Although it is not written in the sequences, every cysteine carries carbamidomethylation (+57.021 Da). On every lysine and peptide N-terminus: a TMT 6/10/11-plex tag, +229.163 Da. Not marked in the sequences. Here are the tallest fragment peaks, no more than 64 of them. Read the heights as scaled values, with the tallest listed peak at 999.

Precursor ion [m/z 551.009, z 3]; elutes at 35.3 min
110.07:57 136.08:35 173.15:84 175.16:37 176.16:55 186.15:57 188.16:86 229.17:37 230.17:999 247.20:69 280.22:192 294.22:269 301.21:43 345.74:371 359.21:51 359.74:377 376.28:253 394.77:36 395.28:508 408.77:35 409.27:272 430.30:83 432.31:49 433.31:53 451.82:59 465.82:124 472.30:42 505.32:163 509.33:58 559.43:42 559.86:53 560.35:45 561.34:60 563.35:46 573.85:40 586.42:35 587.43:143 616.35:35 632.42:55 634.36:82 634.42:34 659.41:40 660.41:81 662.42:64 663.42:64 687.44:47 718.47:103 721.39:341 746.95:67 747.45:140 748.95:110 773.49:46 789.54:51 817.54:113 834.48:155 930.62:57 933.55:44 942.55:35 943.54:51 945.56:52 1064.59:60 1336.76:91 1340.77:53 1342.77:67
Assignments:
y1: 376.28
y2: 505.32
y3: 634.36
y4: 721.39
y5: 834.48
y6: 933.55
y7: 1064.59
b1: 587.43
b1++: 294.22
b2: 718.47
b2++: 359.74
b3: 817.54
b3++: 409.27
b4: 930.62
b4++: 465.82
b5++: 509.33
b6++: 573.85
y3-H2O: 616.35
a1: 559.43
a3: 789.54
whole tag: 230.17
Peptide: KMVISEEK, probability 99%
Mods: only the fixed ones
Molecular formula: C65[13C]12H134N13[15N]3O20S
Cleavages seen: 7 of 7
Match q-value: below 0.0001
Organism: Mus musculus
Observed mass: 1650.005 Da
Residues whose order the peaks leave open: none

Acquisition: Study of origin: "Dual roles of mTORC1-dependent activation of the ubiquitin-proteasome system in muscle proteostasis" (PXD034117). The sample was taken from Mus musculus. The sample: material: skeletal muscle. The sample was digested using trypsin. Acquired on Q Exactive HF.